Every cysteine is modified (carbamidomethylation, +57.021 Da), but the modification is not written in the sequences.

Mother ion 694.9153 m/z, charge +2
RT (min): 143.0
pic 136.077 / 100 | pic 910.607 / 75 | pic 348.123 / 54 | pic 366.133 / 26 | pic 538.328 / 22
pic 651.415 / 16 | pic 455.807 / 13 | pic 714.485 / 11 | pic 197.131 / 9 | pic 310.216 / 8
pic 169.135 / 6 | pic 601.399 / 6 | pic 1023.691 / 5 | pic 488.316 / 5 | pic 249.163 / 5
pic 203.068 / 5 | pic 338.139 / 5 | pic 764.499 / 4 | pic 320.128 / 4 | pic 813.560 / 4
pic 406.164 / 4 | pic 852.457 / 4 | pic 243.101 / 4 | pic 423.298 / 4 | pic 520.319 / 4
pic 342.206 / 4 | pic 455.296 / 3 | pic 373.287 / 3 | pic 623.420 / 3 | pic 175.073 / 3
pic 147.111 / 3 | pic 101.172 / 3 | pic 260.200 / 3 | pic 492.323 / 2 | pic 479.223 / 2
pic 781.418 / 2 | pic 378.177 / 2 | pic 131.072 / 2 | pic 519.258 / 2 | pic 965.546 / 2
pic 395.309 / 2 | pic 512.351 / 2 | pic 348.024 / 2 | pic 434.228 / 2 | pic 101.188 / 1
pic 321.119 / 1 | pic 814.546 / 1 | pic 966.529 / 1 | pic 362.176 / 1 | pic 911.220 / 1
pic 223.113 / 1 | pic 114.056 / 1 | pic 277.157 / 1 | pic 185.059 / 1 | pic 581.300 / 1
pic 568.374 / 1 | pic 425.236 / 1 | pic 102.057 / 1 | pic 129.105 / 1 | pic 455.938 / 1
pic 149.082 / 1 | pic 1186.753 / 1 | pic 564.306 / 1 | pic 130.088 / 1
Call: DSYLPVILDIIK
Reliability: firm
Also possible: none
Chemical formula: C66H109N13O19
Calculated monoisotopic mass: 1387.7963 Da
Error: +14.2 ppm
Bond coverage: 9 of 11
Organism: Homo sapiens
Neutral mass: 1387.816 Da
Termini: one end was not made by the enzyme
Residues whose order the peaks leave open: D1-S2, I11-K12
Peak assignments: 136.077 [imm(Y)], 910.607 [y8], 348.123 [b3-H2O], 366.133 [b3], 538.328 [int(PVILD)], 651.415 [int(PVILDI)], 455.807 [y8 2+], 714.485 [y6], 197.131 [int(PV)], 310.216 [int(LPV)], 169.135 [int(PV-CO)], 601.399 [y5], 1023.691 [y9], 488.316 [y4], 249.163 [int(YL-CO)], 203.068 [b2], 338.139 [a3], 813.560 [y7], 342.206 [int(ILD)], 373.287 [y3], 175.073 [a2], 260.200 [y2], 479.223 [b4], 512.351 [y9 2+], 277.157 [int(YL)], 185.059 [b2-H2O], 129.105 [y1-H2O], 1186.753 [y10], 130.088 [y1-NH3]

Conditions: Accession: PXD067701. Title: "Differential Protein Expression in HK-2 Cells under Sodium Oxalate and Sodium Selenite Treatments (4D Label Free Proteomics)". Biological source: Homo sapiens. The sample: strain: HK-2; material: cells. enzyme=trypsin. These are HCD spectra acquired on Q Exactive.